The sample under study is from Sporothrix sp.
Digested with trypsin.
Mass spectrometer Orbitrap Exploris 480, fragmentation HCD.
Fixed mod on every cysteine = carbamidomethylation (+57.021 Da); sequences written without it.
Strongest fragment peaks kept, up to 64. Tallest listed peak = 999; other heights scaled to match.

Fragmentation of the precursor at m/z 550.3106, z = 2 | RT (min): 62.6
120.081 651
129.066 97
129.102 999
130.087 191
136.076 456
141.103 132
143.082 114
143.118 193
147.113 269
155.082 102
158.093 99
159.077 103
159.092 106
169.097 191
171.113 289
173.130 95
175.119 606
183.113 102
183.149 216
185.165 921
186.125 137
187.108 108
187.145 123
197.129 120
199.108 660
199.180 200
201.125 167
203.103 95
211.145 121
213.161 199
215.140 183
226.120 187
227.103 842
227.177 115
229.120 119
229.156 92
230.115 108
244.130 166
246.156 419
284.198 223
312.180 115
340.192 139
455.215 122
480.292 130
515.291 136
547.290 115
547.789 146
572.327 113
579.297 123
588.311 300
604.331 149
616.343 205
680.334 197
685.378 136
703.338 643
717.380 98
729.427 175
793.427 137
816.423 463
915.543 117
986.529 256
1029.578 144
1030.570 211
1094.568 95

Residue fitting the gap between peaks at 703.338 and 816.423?
The peaks are 113.085 apart, matching leucine or isoleucine (L/I) with residue mass 113.084.

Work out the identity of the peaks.
143.118	a2+
158.093	y1-NH3+
171.113	b2+
175.119	y1+
246.156	y2+
284.198	b3+
588.311	y5+
703.338	y6+
816.423	y7+
986.529	y9+

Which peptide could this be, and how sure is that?
  LGLLDQVDAR: 0.99

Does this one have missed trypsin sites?
No site was missed.

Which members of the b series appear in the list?
b2 and b3.

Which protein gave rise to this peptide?
Auxilin-like clathrin-binding protein required for normal clathrin function (SWA2, A0ABP0BYV5, Sporothrix eucalyptigena), residues 917 to 926; the same sequence is also encoded elsewhere (other genes: 1).